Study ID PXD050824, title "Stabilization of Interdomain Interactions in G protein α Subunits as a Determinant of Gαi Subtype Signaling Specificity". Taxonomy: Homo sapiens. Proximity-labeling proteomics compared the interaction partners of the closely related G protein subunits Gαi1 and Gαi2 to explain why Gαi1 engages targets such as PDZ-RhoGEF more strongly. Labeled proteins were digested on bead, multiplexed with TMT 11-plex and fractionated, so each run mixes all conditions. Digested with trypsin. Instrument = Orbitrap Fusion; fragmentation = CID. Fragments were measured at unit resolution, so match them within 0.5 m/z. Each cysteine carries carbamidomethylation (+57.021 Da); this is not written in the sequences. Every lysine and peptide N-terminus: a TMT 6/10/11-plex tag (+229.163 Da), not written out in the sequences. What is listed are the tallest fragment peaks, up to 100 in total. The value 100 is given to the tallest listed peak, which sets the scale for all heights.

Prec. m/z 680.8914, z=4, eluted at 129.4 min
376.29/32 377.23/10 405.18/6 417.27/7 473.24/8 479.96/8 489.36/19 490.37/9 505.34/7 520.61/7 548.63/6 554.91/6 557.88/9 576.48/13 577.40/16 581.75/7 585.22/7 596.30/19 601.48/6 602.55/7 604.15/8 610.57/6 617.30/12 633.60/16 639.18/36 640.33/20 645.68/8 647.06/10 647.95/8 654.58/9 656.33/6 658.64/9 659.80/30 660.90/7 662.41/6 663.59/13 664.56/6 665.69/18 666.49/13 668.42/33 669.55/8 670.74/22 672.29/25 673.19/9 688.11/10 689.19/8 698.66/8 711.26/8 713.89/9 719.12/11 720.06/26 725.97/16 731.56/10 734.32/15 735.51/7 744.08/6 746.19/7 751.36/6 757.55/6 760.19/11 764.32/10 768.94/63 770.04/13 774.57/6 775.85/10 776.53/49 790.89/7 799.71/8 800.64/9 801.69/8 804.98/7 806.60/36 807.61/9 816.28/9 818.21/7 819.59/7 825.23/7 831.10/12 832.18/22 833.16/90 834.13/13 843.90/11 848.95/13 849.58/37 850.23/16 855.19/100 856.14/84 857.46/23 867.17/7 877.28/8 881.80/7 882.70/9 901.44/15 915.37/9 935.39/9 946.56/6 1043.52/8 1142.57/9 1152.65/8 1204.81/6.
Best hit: LKEENEKLNEFLELER (65%); else none of these (35%)
Interpreted peaks: 417.27 -> y3, 479.96 -> b4²⁺, 581.75 -> y9²⁺, 601.48 -> b6²⁺, 639.18 -> b10³⁺, 768.94 -> b13³⁺, 806.60 -> y6 or b14³⁺, 825.23 -> y11²⁺, 849.58 -> b15³⁺, 935.39 -> y7, 946.56 -> y13²⁺, 1152.65 -> b13²⁺